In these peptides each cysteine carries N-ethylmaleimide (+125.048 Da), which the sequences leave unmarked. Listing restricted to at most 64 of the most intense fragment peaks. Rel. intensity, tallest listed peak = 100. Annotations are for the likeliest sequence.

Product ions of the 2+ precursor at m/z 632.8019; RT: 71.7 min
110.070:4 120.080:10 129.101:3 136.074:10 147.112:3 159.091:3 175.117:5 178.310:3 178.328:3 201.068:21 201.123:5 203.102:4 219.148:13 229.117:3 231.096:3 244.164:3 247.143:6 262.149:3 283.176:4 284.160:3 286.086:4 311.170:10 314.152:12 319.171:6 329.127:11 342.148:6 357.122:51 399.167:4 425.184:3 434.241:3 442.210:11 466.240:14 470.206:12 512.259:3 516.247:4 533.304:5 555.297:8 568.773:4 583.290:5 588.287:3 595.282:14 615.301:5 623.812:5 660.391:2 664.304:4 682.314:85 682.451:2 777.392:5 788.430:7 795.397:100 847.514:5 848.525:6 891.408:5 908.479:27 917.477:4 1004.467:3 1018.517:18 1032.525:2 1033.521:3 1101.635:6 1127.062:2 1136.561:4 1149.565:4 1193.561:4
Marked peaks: 175.12: y1; 262.15: y2; 319.17: y3; 466.24: y4; 595.28: y5; 682.31: y6; 795.40: y7; 908.48: y8; 568.77: y9^2; 1193.56: y10; 357.12: b3; 470.21: b4; 583.29: b5; 664.30: y6-18; 777.39: y7-18; 329.13: a3; 442.21: a4; 555.30: a5; 201.12: int. LS; 286.09: int. GC; 314.15: int. CI-28; 342.15: int. CI; 399.17: int. GCI; 120.08: immonium F
Top candidate: AGCILSEFGSR
Certainty: very strong
Calculated monoisotopic mass: 1263.5918 Da; Precursor error: -2.0 ppm; Share of listed intensity explained: 67%; Cleavages seen: 10 of 10; Precursor neutral mass: 1263.589 Da; Residues the ladder does not order: none

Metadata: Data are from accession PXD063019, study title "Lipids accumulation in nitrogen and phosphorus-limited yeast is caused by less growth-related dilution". Species in the dataset: Yarrowia lipolytica and Rhodotorula toruloides. Sample details: strain: IFO0880; material: cells; method: label-free data-dependent acquisition, Orbitrap Fusion Lumos. The peptides result from digestion with trypsin. Frag. method: HCD.